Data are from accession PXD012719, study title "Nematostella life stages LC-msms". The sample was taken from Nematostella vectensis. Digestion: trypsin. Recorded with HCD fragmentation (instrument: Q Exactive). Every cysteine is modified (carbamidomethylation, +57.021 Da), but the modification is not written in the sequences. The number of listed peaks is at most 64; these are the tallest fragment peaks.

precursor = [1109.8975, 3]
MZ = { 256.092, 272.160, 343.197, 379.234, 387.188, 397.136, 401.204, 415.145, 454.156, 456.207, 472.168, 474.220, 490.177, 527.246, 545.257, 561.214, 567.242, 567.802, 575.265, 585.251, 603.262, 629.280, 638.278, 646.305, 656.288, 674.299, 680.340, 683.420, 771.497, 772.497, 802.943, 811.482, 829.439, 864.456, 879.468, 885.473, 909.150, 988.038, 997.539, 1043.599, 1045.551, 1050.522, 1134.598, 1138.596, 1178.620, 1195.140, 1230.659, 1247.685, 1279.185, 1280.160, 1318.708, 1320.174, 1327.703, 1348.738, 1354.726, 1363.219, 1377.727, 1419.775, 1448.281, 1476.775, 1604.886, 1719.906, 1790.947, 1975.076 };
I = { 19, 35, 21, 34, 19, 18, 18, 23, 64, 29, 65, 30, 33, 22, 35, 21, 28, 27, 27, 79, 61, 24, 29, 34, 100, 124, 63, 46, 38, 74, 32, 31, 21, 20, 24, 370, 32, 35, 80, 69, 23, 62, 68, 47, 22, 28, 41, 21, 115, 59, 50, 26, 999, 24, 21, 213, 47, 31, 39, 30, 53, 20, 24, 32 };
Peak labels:
683.420  y6
811.482  y7 +Q
997.539  y9 +GE
1134.598  y10 +H
567.802  y10(2+)
1247.685  y11 +L
1348.738  y12 +T
1476.775  y13 +Q
1604.886  y14 +K
802.943  y14(2+)
1719.906  y15 +D
1790.947  y16 +A
1975.076  y18 +LA
988.038  y18(2+)
1045.551  y19(2+) +D
1138.596  y20(2+) +W
1195.140  y21(2+) +L
1230.659  y22(2+) +A
1279.185  y23(2+) +P
1327.703  y24(2+) +P
1363.219  y25(2+) +A
1419.775  y26(2+) +L
1448.281  y27(2+) +G
490.177  b5
603.262  b6 +L
674.299  b7 +A
1318.708  y24-H2O(2+)
1354.726  y25-NH3(2+)
415.145  b4-H2O
472.168  b5-H2O
585.251  b6-H2O
656.288  b7-H2O
575.265  a6
646.305  a7
272.160  internal TGL
343.197  internal QTL
379.234  internal LAPP
387.188  internal DTGL
680.340  internal PPALWD
Sequence: ESDTGLAPPALWDLAADKQTLHGEQPLQVAR
ID confidence: 90%
PTMs: none | Formula: C146H231N41O48 | Mass error: -5.7 ppm | Source protein: 26S proteasome regulatory subunit 7 (NEMVEDRAFT_v1g189255, A7SFJ3) | Location: 68-98 | Organism: Nematostella vectensis | Neutral mass: 3326.671 Da